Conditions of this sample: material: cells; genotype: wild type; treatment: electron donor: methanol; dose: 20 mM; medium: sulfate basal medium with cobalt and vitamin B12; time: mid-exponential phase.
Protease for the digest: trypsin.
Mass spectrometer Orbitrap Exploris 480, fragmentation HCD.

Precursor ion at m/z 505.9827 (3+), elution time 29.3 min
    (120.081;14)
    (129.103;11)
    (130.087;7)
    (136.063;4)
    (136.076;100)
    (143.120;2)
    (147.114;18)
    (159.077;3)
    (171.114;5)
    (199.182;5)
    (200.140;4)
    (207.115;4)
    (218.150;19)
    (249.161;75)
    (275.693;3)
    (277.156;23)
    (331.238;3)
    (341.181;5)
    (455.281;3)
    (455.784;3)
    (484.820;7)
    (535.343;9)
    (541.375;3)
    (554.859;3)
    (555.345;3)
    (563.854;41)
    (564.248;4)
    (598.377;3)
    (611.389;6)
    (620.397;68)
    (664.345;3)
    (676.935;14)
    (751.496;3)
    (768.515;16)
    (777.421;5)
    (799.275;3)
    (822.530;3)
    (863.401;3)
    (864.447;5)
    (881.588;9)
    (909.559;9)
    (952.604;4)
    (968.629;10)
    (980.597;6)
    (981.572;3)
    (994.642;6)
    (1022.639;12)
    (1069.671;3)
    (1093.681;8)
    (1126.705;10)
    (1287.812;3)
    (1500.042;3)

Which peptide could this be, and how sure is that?
YLLGTSIARPLIAK 0.99

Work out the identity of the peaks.
y1 (147.11); y2 (218.15); y3 (331.24); y5 (541.38); y7 (768.52); y8 (881.59); y9 (968.63); y9^2 (484.82); y10 (1069.67); y10^2 (535.34); y11 (1126.71); y11^2 (563.85); y12^2 (620.40); y13^2 (676.94); b2 (277.16); y1-H2O (129.10); y1-NH3 (130.09); y2-H2O (200.14); y7-NH3 (751.50); y11-NH3^2 (555.35); y12-H2O^2 (611.39); a2 (249.16); LG-CO internal (143.12); GT internal (159.08); LG internal (171.11); immonium Y (136.08)

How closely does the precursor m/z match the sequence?
Computed m/z 505.9801, giving +5.2 ppm error.

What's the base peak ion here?
That's immonium Y at m/z 136.076, in other words the immonium ion of tyrosine.

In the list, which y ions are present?
y1, y2, y3, y5, y7, y8, y9, y10, y11, y12 and y13.